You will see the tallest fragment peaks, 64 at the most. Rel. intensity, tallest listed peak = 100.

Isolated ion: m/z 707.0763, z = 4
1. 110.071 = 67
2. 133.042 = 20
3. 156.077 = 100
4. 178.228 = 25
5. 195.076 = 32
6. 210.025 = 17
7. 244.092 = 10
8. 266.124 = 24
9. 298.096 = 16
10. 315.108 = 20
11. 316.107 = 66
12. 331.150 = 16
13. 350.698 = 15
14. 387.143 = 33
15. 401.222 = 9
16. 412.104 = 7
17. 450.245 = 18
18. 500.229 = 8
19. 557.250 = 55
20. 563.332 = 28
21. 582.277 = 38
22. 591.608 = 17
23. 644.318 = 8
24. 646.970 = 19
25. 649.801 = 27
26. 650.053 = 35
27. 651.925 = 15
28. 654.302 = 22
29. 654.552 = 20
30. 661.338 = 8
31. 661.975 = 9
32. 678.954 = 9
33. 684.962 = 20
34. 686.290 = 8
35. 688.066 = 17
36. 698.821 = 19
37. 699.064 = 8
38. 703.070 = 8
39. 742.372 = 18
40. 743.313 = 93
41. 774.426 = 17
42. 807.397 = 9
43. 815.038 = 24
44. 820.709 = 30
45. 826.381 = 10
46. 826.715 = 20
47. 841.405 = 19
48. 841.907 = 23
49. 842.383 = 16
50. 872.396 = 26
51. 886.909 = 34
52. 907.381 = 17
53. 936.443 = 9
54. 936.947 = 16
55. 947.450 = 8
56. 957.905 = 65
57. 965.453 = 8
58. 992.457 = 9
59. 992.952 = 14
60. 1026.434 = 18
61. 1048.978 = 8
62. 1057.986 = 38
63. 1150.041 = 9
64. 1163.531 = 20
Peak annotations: 156.08 y1+ +H, 316.11 y2+ +C[Carbamidomethyl], 387.14 y3+ +A, 500.23 y4+ +L, 557.25 y5+ +G, 686.29 y6+ +E, 743.31 y7+ +G, 842.38 y8+ +V, 907.38 y16++, 957.91 y17++ +T, 1026.43 y18++ +H, 826.38 y22+++, 654.30 y23++++ +H, 661.34 b6+, 774.43 b7+ +L, 992.46 b17++, 661.98 b17+++, 1163.53 b21++, 298.10 y2-H2O+, 195.08 b2-NH3+, 331.15 b3-H2O+, 644.32 b6-NH3+, 244.09 internal GEG, 266.12 internal HQ, 450.25 internal HQAL, 110.07 imm(H), 133.04 imm(C(cam)), 654.55 y23++++ isotope, 826.72 y22+++ isotope, 992.95 b17++ isotope
Best candidate: NPHQALLHTANRPEDEC[Carbamidomethyl]VGEGLAC[Carbamidomethyl]H
Confidence: very strong, 99%
Modified residues: carbamidomethylation on C17 and carbamidomethylation on C24; Molecular formula: C116H181N39O40S2; Theoretical neutral mass: 2824.2769 Da; Precursor mass error: -0.3 ppm; Intensity explained: 57%; From protein: Receptor tyrosine-protein kinase erbB-2 (ERBB2, P04626); Organism: Homo sapiens; Neutral mass: 2824.276 Da; Peptide ends: one end was not made by the enzyme; Order not shown by the fragments: N1-P2, Q4-L6, A10-C17

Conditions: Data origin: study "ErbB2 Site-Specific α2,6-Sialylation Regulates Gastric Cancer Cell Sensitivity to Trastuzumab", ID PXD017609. The origin of the sample is Homo sapiens. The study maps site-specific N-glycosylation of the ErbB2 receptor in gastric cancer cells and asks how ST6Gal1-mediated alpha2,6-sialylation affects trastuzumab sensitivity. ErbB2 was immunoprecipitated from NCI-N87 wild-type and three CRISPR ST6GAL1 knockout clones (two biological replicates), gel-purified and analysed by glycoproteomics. Experimental condition: material: ErbB2 immunoprecipitate, gel band. Proteolysis: trypsin. For these measurements the instrument was Orbitrap Fusion and fragmentation was done by HCD.